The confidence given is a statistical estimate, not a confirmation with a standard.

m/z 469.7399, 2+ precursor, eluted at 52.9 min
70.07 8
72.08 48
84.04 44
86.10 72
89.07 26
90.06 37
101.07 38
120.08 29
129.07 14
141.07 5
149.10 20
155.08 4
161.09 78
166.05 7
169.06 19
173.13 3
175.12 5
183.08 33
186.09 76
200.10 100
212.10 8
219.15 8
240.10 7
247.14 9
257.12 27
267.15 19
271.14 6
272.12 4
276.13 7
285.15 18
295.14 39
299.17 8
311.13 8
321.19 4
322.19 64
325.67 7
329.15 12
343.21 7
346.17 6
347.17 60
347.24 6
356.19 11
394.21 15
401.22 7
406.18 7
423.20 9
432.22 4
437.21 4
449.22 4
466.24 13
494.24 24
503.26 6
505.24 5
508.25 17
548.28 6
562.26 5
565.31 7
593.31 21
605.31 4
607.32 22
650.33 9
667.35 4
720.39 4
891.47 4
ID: AQFFVGQAA
Assignment confidence: 0.99
Monoisotopic mass: 937.4658 Da | Termini: one end was not made by the enzyme | Order not fixed by the main ion series: A1-Q2
Peak identities: 72.08 V immonium | 84.04 Q-NH3 immonium | 90.06 y1 | 101.07 Q immonium | 120.08 F immonium | 161.09 y2 | 183.08 b2-NH3 | 200.10 b2 | 257.12 GQA internal | 271.14 y3-H2O | 272.12 y3-NH3 | 285.15 VGQ internal | 329.15 y4-NH3 | 346.17 y4 | 347.17 b3 | 356.19 VGQA internal | 394.21 FFV internal | 423.20 QFF internal | 432.22 FVGQ internal | 466.24 a4 | 494.24 b4 | 565.31 a5 | 593.31 b5 | 650.33 b6

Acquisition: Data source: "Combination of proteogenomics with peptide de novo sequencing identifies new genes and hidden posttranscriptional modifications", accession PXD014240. This sample is of Sordaria macrospora origin. Conditions of this sample: strain: R19027 (wild type); genotype: wild type; genome: PRJNA391581; material: mycelium; time: 7 days; medium: BMM liquid medium; method: trypsin digestion, pH 8. The sample was digested using trypsin.